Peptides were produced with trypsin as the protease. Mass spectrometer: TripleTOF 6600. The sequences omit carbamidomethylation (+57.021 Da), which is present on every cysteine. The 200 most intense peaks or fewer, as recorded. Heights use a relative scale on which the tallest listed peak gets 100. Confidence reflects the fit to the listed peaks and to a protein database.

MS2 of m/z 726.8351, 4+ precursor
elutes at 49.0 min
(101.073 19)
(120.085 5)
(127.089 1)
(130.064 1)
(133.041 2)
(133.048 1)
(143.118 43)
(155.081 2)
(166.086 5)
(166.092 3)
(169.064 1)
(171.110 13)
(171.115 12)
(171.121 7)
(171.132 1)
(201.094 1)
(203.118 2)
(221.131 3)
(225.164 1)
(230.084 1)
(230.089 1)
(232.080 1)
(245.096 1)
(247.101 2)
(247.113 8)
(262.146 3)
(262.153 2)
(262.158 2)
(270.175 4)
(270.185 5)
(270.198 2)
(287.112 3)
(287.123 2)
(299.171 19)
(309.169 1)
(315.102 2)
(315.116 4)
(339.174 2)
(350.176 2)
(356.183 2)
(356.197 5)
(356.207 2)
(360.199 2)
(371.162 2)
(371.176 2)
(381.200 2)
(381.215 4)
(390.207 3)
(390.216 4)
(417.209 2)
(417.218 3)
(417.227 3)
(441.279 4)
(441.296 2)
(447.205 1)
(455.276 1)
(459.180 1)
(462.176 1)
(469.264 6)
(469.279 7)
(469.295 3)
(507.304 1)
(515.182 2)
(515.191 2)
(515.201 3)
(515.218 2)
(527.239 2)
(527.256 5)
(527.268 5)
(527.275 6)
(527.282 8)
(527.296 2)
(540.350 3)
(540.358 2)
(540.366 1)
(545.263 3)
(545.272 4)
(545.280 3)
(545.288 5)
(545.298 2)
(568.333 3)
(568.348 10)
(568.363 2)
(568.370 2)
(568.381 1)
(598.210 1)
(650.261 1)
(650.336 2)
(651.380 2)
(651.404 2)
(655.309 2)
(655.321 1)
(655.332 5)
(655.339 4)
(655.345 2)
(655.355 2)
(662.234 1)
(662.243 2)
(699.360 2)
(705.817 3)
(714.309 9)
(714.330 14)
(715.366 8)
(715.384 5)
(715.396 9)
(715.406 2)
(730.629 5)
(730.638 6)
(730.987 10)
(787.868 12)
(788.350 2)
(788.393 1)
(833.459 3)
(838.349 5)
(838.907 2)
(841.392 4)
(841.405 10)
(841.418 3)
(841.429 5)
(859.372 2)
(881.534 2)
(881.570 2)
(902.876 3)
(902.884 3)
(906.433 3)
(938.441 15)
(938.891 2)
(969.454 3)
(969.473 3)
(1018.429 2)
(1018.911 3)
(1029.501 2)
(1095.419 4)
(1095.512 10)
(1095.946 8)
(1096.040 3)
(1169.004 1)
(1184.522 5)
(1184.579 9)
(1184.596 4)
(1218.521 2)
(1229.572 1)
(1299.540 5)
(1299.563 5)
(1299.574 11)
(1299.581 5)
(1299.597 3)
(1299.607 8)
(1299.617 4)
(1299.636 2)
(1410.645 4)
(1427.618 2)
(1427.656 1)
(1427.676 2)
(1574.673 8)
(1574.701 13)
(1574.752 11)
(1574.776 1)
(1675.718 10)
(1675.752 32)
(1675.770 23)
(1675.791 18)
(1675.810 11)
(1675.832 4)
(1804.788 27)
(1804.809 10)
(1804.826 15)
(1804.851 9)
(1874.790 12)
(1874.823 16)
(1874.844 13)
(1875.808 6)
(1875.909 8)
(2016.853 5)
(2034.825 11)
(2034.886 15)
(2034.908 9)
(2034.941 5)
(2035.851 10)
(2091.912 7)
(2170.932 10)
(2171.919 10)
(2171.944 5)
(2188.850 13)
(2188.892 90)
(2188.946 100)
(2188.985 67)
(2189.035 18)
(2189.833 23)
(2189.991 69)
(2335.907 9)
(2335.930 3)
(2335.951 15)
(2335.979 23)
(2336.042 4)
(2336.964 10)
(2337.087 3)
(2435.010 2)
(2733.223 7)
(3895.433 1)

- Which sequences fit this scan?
  GIQGIVM[Oxidation]PGCAETFQDSQQWQHQSR, near certain

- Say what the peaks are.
  * 262.153 = y2 +SR
* 390.207 = y3 +Q
* 527.268 = y4 +H
* 655.332 = y5 +Q
* 841.405 = y6 +W
* 969.473 = y7 +Q
* 1184.579 = y9 +SQ
* 1299.581 = y10 +D
* 1427.656 = y11 +Q
* 714.330 = y11^2
* 1574.701 = y12 +F
* 787.868 = y12^2
* 1675.752 = y13 +T
* 1804.809 = y14 +E
* 938.441 = y15^2 +A
* 1018.429 = y16^2 +C
* 730.638 = y18^3 +PG
* 1169.004 = y19^2 +M[Oxidation]
* 1218.521 = y20^2 +V
* 171.115 = b2 +GI
* 299.171 = b3 +Q
* 356.197 = b4 +G
* 469.279 = b5 +I
* 568.348 = b6 +V
* 715.384 = b7 +M[Oxidation]
* 1029.501 = b10 +PGC
* 1229.572 = b12 +AE
* 1410.645 = y11-17
* 705.817 = y11-17^2
* 339.174 = b4-17
* 143.118 = a2
* 540.350 = a6
* 270.185 = internal-GIV
* 315.116 = internal-PGC
* 360.199 = internal-IVM[Oxidation]
* 417.218 = internal-GIVM[Oxidation]
* 515.191 = internal-PGCAE

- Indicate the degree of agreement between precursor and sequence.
  Computed m/z 726.8343, giving +1.2 ppm error.